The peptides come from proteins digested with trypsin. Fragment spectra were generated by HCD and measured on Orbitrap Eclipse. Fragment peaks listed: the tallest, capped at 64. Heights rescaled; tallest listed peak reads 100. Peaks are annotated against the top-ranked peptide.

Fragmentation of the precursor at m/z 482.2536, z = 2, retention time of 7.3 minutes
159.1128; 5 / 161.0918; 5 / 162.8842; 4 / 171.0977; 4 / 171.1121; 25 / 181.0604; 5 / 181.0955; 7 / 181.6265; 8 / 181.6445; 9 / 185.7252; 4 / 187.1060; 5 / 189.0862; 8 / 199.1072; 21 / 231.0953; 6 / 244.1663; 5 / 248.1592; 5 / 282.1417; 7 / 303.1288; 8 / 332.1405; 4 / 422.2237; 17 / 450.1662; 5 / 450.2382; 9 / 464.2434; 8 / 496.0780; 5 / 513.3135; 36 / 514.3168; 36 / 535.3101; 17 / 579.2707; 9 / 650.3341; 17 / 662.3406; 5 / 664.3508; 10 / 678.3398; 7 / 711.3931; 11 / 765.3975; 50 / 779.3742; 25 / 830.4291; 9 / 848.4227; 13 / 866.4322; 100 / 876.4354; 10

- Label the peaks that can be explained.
    248.16 y2
  422.22 y4
  535.31 y5
  664.35 y6
  765.40 y7
  199.11 b2
  181.10 b2-H2O
  282.14 b3-H2O
  171.11 a2
  161.09 int. ST-CO
  189.09 int. ST
  231.10 int. TE

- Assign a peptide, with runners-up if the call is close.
  PTTEISSTK
Estimated probability: 99%

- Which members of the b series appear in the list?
  b2.